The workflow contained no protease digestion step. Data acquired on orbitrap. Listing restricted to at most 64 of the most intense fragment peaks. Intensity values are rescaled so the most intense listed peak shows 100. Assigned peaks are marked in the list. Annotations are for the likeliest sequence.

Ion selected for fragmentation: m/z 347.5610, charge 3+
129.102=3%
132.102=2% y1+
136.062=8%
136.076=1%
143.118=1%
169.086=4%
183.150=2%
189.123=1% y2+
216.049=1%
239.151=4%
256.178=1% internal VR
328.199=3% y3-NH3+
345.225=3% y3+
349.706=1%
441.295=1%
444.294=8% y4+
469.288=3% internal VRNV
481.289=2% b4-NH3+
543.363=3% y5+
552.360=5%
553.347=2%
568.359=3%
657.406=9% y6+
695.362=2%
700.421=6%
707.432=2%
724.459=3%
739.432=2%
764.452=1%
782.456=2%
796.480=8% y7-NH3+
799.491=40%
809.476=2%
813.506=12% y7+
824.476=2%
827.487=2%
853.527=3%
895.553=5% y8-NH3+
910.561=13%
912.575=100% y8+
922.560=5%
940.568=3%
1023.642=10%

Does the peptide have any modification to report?
No modifications to list.

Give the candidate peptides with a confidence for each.
- KVRNVVRGL (prob. 0.99)

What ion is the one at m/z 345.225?
m/z 345.225 is identified as y3+, representing the last 3 residues (RGL), charge 1+.

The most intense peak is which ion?
The signal at m/z 912.575 corresponds to y8+, namely the last 8 residues (VRNVVRGL), charge 1+.

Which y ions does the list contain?
y1, y2, y3, y4, y5, y6, y7 and y8.